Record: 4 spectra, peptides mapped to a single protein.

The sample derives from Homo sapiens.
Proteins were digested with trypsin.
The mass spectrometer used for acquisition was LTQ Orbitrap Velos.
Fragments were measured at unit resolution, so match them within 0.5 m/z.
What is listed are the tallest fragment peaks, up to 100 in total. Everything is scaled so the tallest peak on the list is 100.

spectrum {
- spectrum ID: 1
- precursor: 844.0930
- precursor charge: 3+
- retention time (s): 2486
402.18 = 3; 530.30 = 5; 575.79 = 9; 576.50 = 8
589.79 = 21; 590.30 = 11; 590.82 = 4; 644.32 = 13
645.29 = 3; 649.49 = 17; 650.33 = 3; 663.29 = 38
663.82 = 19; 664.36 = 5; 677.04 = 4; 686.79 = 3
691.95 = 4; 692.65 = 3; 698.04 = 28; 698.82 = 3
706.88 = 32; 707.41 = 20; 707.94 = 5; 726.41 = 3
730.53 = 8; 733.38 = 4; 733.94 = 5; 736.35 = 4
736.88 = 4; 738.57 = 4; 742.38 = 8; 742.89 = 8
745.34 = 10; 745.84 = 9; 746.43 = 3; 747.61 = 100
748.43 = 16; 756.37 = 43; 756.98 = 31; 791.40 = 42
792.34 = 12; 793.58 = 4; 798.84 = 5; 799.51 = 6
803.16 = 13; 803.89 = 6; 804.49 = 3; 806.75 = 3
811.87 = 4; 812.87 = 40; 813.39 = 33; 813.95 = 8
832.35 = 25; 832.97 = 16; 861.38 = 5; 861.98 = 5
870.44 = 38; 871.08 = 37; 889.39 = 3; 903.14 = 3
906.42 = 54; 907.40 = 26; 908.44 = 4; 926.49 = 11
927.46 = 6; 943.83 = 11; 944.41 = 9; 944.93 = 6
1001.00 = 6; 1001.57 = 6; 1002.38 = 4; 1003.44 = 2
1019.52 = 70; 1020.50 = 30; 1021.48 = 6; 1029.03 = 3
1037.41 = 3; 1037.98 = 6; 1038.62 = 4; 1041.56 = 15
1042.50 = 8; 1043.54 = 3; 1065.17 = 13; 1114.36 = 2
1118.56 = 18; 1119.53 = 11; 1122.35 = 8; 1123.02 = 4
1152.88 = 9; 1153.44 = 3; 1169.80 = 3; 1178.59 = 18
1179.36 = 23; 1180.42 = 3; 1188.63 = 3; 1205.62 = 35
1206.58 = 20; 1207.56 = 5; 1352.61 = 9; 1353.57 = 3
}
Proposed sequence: ILDDLRAEDHFSVIDFNQNIR
Assignment confidence: 99%
Annotated peaks: y3 = 402.18 | y4 = 530.30 | b10++ = 589.79 | y5 = 644.32 | y5 iso1 = 645.29 | b11++ = 663.29 | y11++ = 677.04 | b12-H2O++ = 698.04 | b12++ = 706.88 | b6 = 726.41 | y12++ = 745.34 | b13++ = 756.37 | y6 = 791.40 | y6 iso1 = 792.34 | y13++ = 803.16 | b14++ = 812.87 | b15++ = 870.44 | y7-NH3 = 889.39 | y7 = 906.42 | y7 iso1 = 907.40 | b8 = 926.49 | b8 iso1 = 927.46 | b16++ = 943.83 | b17++ = 1001.00 | y8 = 1019.52 | y8 iso1 = 1020.50 | b9 = 1041.56 | b9 iso1 = 1042.50 | b18++ = 1065.17 | y9 = 1118.56 | y9 iso1 = 1119.53 | y19++ = 1152.88 | b10 or b20++ = 1178.59 | y10-NH3 = 1188.63 | y10 = 1205.62 | y10 iso1 = 1206.58 | y11 = 1352.61 | y11 iso1 = 1353.57

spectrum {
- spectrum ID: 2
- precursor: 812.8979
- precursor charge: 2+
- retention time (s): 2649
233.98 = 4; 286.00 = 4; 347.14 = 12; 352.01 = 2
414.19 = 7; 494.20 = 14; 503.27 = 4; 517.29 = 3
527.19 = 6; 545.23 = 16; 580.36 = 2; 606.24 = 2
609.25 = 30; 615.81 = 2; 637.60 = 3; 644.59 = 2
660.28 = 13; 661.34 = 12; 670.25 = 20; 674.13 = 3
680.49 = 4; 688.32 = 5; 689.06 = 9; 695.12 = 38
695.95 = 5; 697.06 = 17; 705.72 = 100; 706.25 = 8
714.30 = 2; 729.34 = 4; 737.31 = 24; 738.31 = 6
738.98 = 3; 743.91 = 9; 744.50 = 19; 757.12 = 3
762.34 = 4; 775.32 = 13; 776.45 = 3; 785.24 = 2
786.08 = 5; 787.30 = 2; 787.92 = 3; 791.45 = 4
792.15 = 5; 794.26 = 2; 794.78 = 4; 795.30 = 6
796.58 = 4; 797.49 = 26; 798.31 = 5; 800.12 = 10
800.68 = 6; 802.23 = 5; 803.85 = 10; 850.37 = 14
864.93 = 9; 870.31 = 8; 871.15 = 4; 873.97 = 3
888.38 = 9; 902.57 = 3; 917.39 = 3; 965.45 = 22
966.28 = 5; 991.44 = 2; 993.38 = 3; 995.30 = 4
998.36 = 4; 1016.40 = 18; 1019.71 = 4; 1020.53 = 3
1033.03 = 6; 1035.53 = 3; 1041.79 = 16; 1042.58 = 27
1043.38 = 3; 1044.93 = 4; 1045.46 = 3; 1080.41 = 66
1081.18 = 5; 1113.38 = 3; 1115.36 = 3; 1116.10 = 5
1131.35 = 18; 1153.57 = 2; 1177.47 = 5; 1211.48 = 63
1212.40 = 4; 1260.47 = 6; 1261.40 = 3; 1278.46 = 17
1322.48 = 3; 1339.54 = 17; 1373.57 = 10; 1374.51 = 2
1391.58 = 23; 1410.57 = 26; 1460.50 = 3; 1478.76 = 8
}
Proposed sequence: TLAQMDDLQDFLSK
Assignment confidence: 99%
Annotated peaks: y2 = 233.98 | y3 = 347.14 | b4 = 414.19 | y4 = 494.20 | a5 = 517.29 | b5-H2O = 527.19 | b5 = 545.23 | y10++ = 606.24 | y5 = 609.25 | b6 = 660.28 | y11++ = 670.25 | y12++ = 705.72 | y6 = 737.31 | y6 iso1 = 738.31 | y13++ = 762.34 | b7 = 775.32 | b7 iso1 = 776.45 | precursor-H2O++ = 803.85 | y7 = 850.37 | b8-H2O = 870.31 | b8-H2O iso1 = 871.15 | b8 = 888.38 | y8 = 965.45 | y8 iso1 = 966.28 | b9-H2O = 998.36 | b9 = 1016.40 | y9 = 1080.41 | b10-H2O = 1113.38 | b10 = 1131.35 | y10 = 1211.48 | y10 iso1 = 1212.40 | b11-H2O = 1260.47 | b11 = 1278.46 | y11-NH3 = 1322.48 | y11 = 1339.54 | b12-H2O = 1373.57 | b12 = 1391.58 | y12 = 1410.57 | b13 = 1478.76

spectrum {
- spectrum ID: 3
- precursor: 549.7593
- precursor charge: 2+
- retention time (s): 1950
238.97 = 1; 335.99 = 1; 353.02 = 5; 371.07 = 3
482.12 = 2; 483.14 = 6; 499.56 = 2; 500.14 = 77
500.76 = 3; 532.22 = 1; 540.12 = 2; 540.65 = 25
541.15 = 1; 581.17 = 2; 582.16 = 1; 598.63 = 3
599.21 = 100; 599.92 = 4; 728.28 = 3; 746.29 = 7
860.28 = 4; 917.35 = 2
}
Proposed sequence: AGELEVFNGY
Assignment confidence: 99%
Annotated peaks: y2 = 238.97 | y3-NH3 = 335.99 | b4 = 371.07 | y4 or b5 = 500.14 | precursor-H2O++ = 540.65 | y5 = 599.21 | b7 = 746.29 | b8 = 860.28 | b9 = 917.35

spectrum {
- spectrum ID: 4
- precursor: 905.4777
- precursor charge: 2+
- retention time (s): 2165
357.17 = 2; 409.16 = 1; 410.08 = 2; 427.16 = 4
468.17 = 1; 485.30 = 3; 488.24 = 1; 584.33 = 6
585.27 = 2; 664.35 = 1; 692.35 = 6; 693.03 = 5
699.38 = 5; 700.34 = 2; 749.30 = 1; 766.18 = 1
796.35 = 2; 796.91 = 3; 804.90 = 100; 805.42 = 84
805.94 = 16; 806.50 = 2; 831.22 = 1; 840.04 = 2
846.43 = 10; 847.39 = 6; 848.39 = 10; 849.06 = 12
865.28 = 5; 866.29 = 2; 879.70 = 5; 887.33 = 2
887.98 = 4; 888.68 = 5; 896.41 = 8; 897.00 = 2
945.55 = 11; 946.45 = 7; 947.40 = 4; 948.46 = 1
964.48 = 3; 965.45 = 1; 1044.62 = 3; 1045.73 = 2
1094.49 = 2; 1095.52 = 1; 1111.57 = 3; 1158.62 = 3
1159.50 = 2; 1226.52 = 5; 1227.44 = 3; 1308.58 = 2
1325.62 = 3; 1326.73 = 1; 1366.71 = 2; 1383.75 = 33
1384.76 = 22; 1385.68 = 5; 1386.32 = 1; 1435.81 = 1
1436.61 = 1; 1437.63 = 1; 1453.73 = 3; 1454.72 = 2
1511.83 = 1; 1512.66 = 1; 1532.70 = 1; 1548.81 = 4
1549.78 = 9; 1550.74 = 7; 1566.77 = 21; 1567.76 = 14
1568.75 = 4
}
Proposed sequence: NSPQPQNVVFDVQIPK
Assignment confidence: 99%
Annotated peaks: y3 = 357.17 | b4 = 427.16 | y4 = 485.30 | y5 = 584.33 | y5 iso1 = 585.27 | y12++ = 692.35 | y6 = 699.38 | y6 iso1 = 700.34 | y14++ = 804.90 | y7 = 846.43 | b8-NH3 or y15++ = 848.39 | b8 = 865.28 | b8 iso1 = 866.29 | precursor-H2O++ = 896.41 | y8 = 945.55 | b9 = 964.48 | b9 iso1 = 965.45 | y9 = 1044.62 | y9 iso1 = 1045.73 | b10 = 1111.57 | y10 = 1158.62 | y10 iso1 = 1159.50 | b11 = 1226.52 | b11 iso1 = 1227.44 | b12 = 1325.62 | b12 iso1 = 1326.73 | y12 = 1383.75 | y12 iso1 = 1384.76 | b13 = 1453.73 | b13 iso1 = 1454.72 | b14-H2O = 1548.81 | b14-NH3 = 1549.78 | b14-NH3 iso1 = 1550.74 | b14 = 1566.77 | b14 iso1 = 1567.76

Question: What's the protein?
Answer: Inter-alpha-trypsin inhibitor heavy chain H2 (ITIH2, P19823).

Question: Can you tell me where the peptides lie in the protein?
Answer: NSPQPQNVVFDVQIPK (97-112), AGELEVFNGY (285-294), ILDDLRAEDHFSVIDFNQNIR (336-356), TLAQMDDLQDFLSK (558-571).

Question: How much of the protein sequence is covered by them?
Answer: Sequence coverage: 61/946 residues, 6%.